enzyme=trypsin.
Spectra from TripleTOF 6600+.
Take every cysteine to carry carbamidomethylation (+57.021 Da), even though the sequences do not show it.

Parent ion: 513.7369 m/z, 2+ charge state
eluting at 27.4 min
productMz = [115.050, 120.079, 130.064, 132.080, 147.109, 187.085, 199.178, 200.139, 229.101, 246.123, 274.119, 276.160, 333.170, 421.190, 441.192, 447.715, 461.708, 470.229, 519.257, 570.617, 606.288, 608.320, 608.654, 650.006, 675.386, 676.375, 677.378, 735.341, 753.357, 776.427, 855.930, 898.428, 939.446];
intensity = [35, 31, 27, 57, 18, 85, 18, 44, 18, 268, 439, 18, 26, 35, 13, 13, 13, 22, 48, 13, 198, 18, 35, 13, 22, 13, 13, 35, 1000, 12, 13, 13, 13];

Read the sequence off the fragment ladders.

The neutral mass is 1025.459 Da for the 2+ precursor at m/z 513.7369.

Here is the y series, read from the C-terminus and starting from water plus a proton (19.018):
y2 276.160: +257.142 = a gap consistent with E + K, or R + T
y3 333.170: +57.010 = G
y4 519.257: +186.087 = W
y5 606.288: +87.031 = S
y6 753.357: +147.069 = F
y7 939.446: +186.089 = W
Interval from the last y ion to the full peptide (MH+): 87.02 = S

The b series is read from the N-terminus and starts from a proton (1.007):
b2 274.119: +273.112 = a gap consistent with C(+57.02) + L/I, or S + W
b3 421.190: +147.071 = F

Sequence with mass gaps: SWFSWG(257.142 Da).

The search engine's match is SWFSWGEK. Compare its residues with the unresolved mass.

257.142 Da is EK, whose residues add up to 257.138.
Calculated mass 1025.461 Da; observed 1025.459 Da.

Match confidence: almost certain
Peaks accounted for:
120.079  imm F
246.123  a2
274.119  b2
276.160  y2
333.170  y3
421.190  b3
461.708  y7-NH3++
470.229  y7++
519.257  y4
606.288  y5
735.341  y6-H2O
753.357  y6
939.446  y7